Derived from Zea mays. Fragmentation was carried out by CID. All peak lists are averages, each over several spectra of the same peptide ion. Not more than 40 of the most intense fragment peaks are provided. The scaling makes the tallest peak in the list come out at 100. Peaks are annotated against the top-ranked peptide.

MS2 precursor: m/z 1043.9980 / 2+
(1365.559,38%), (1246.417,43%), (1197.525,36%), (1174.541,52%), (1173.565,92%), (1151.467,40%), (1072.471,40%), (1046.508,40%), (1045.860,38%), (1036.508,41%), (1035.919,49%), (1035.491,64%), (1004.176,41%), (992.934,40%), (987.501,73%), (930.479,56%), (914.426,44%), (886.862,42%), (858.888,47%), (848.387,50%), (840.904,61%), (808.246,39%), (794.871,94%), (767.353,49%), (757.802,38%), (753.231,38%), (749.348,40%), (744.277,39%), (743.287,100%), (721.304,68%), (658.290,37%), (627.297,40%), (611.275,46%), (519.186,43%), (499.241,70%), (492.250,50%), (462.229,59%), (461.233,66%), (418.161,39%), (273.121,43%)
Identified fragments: y4 = 461.233, y8 = 930.479, y9 +G = 987.501, y11 +GE = 1173.565, y15^2 = 794.871, y16^2 +Q = 858.888, b5 = 499.241, b6 +Q = 627.297, b9 +SAE = 914.426, b8-18 = 767.353, precursor-17^2 = 1035.491
Likeliest peptide: DGVVQQSAEGEGINEIGEQK 90%
PTMs: none
Bonds covered: 7 of 19